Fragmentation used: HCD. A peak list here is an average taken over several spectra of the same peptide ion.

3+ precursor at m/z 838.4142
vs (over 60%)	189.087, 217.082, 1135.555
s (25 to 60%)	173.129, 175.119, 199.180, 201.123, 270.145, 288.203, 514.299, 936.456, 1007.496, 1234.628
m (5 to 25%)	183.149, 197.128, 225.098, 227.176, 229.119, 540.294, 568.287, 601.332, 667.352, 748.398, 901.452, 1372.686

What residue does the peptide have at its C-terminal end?
Arginine [R].

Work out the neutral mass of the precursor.
The value is 2512.221 Da, the product of (m/z − 1.00728) and 3.

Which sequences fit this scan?
1) KQYEYPVFSHVQAGMFSPELR (confidence 0.99)

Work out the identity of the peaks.
y1 = 175.119; int. PV = 197.128; int. SH = 225.098; y2 = 288.203; y4 = 514.299; y10^2 = 568.287; y5 = 601.332; int. PVFSHV = 667.352; y6 = 748.398; y16^2 = 901.452; y8 = 936.456; y9 = 1007.496; y10 = 1135.555; y11 = 1234.628

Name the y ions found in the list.
y1, y2, y4, y5, y6, y8, y9, y10, y11 and y16.